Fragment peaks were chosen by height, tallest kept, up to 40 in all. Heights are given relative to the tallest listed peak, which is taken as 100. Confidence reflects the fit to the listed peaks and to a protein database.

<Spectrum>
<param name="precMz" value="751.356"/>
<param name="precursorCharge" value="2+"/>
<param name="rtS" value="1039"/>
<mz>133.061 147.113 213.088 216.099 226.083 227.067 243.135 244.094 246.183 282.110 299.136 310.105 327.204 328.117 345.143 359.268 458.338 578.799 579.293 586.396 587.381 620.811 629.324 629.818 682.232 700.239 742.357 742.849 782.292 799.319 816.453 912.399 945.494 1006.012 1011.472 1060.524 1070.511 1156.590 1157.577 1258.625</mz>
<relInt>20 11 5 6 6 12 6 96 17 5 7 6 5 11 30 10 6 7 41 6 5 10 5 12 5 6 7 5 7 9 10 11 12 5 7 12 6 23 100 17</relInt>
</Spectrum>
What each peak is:
y1 +K	147.113
y2 +V	246.183
y3 +I	359.268
y4 +V	458.338
y5 +Q(deam)	587.381
y7 +ND	816.453
y8 +E	945.494
y9 +D	1060.524
y10 +P	1157.577
y10^2	579.293
y11 +T	1258.625
y11^2	629.818
b2 +DQ	244.094
b3 +T	345.143
y11-H2O^2	620.811
b2-H2O	226.083
b2-NH3	227.067
b3-NH3	328.117
a2	216.099
precursor-H2O^2	742.357
precursor-NH3^2	742.849
int PD	213.088
Putative peptide: DQTPDENDQ(deam)VIVK
Confidence: 50%
Lower-ranked matches: DQTPDEN(deam)DQVIVK (confidence 45%)
The doubt is over which residue is modified.
Protein match: Insulin-like growth factor 2 mRNA-binding protein 1 (IGF2BP1, Q9NZI8); Residues: 526-538; Organism: Homo sapiens

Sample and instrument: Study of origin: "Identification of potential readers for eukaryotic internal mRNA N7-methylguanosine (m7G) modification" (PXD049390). Species of origin: Homo sapiens. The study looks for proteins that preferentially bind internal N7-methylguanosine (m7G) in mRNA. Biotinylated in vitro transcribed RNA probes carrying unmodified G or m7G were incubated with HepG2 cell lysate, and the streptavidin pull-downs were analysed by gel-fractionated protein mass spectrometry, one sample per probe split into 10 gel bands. Conditions of this sample: strain: HepG2; material: cell lysate; extract: biotinylated RNA probe streptavidin pull-down; fraction: gel band 03. Digestion of the proteins employed trypsin. The peptides were measured on Orbitrap Fusion Lumos.